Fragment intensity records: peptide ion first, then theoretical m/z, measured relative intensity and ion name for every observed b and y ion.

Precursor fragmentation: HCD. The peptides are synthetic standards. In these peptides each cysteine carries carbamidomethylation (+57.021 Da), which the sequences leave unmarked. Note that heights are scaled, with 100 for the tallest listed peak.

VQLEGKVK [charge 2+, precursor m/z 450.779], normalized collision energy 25
147.113	7	y1
228.134	62	b2
246.181	3	y2
341.218	7	b3
401.245	16	y7^2
431.298	11	y4
470.261	2	b4
560.340	18	y5
673.424	100	y6
754.446	1	b7
801.483	5	y7

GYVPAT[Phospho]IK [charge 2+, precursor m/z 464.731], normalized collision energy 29
147.113	7	y1
221.092	78	b2
260.197	7	y2
305.154	33	y5^2
320.160	7	b3
354.688	3	y6^2
441.211	2	y3
512.248	3	y4
609.301	100	y5
708.369	13	y6

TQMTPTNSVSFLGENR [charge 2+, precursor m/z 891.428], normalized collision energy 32
175.119	4	y1
230.114	62	b2
289.162	9	y2
361.154	15	b3
418.204	1	y3
462.202	7	b4
475.226	11	y4
588.310	7	y5
660.831	7	y12^2
711.355	2	y13^2
735.378	6	y6
822.410	23	y7
921.479	9	y8
1008.511	12	y9
1122.554	11	y10
1223.601	7	y11
1320.654	100	y12
1421.702	16	y13
1552.742	19	y14

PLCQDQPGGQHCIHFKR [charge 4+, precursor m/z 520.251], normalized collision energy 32
175.119	11	y1
211.144	6	b2
303.214	4	y2
333.176	1	y7^3
371.175	12	b3
394.870	1	y9^3
413.877	1	y10^3
446.228	40	y11^3
450.282	9	y3
499.261	15	y7^2
587.341	12	y4
591.801	12	y9^2
614.260	22	b5
620.312	37	y10^2
668.838	100	y11^2
700.425	6	y5
742.319	5	b6
790.381	4	y13^2
860.456	9	y6
997.515	6	y7

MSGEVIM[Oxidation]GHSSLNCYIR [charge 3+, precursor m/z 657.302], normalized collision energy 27
175.119	3	y1
219.080	17	b2
276.101	3	b3
288.203	1	y2
405.144	5	b4
504.212	2	b5
575.277	6	y9^2
603.788	2	y10^2
677.306	18	y11^2
725.340	6	y5
733.848	39	y12^2
783.382	34	y13^2
838.424	2	y6
847.903	9	y14^2
876.414	81	y15^2
919.930	100	y16^2
925.456	9	y7
1012.488	14	y8
1149.547	4	y9
1206.568	10	y10
1353.604	2	y11

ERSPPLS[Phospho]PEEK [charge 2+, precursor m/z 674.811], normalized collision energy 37
147.113	91	y1
276.155	100	y2
286.151	48	b2
373.183	56	b3
405.198	19	y3
502.251	97	y4
680.373	39	b6

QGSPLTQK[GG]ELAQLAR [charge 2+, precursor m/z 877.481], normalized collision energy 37
175.119	50	y1
186.087	22	b2
246.156	28	y2
273.119	24	b3
359.240	27	y3
370.172	4	b4
487.299	31	y4
521.804	4	y8^2
558.336	67	y5
671.420	62	y6
741.425	7	y12^2
800.462	94	y7
1042.600	88	y8
1170.659	61	y9
1271.707	100	y10
1384.791	19	y11
1481.844	35	y12
1568.875	5	y13

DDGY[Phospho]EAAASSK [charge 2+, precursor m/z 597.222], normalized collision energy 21
231.061	45	b2
234.145	29	y2
288.083	17	b3
321.177	60	y3
392.214	59	y4
463.251	43	y5
482.195	100	y9^2
531.112	41	b4
534.288	39	y6
539.708	19	y10^2
660.155	16	b5
663.331	62	y7
731.192	18	b6
802.229	25	b7
873.266	24	b8
906.360	21	y8
960.298	11	b9
963.382	64	y9

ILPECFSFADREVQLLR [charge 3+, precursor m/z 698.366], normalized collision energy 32
175.119	9	y1
227.175	12	b2
453.271	6	b4
457.283	7	y7^2
550.315	2	y9^2
623.849	3	y10^2
628.414	1	y5
667.365	15	y11^2
740.899	16	y12^2
820.914	49	y13^2
885.436	28	y14^2
933.962	100	y15^2
990.504	2	y16^2